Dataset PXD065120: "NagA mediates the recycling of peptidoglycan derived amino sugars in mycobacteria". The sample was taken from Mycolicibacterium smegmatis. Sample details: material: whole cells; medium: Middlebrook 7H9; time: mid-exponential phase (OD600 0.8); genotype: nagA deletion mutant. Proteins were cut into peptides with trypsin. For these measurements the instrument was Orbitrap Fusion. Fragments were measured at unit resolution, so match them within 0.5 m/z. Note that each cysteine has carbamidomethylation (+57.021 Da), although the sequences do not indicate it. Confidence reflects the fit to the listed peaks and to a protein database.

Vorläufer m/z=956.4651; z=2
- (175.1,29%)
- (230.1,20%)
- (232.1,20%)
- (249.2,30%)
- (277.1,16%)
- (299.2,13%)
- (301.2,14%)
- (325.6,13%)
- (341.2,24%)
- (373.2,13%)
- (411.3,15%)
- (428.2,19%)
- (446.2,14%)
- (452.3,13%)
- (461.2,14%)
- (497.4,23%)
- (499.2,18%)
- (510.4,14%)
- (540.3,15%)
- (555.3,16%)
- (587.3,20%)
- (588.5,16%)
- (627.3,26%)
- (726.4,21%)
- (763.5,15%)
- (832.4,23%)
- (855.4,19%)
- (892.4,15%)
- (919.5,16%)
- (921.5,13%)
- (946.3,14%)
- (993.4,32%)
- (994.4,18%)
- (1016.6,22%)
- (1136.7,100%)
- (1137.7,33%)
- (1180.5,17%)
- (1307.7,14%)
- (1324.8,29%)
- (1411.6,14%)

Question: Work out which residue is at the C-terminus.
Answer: Lysine, written K.

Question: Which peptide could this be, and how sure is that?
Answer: ESTQAAGMPAIEVSAQHGK - 99%

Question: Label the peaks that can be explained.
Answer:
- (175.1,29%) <?>
- (230.1,20%) <?>
- (232.1,20%) <?>
- (249.2,30%) <?>
- (277.1,16%) <?>
- (299.2,13%) <?>
- (301.2,14%) <b3-17>
- (325.6,13%) <?>
- (341.2,24%) <y3>
- (373.2,13%) <?>
- (411.3,15%) <?>
- (428.2,19%) <b4-18>
- (446.2,14%) <b4>
- (452.3,13%) <y4-17>
- (461.2,14%) <?>
- (497.4,23%) <?>
- (499.2,18%) <b5-18>
- (510.4,14%) <?>
- (540.3,15%) <y5>
- (555.3,16%) <?>
- (587.3,20%) <?>
- (588.5,16%) <?>
- (627.3,26%) <y6 or b7-18>
- (726.4,21%) <y7>
- (763.5,15%) <?>
- (832.4,23%) <?>
- (855.4,19%) <y8 or b9-18>
- (892.4,15%) <?>
- (919.5,16%) <?>
- (921.5,13%) <?>
- (946.3,14%) <?>
- (993.4,32%) <?>
- (994.4,18%) <?>
- (1016.6,22%) <?>
- (1136.7,100%) <y11>
- (1137.7,33%) <y11 iso1>
- (1180.5,17%) <?>
- (1307.7,14%) <y13-17>
- (1324.8,29%) <y13>
- (1411.6,14%) <?>

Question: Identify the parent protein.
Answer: O-methyltransferase (MSMEI_0217, I7FCR3), residues 27 to 45.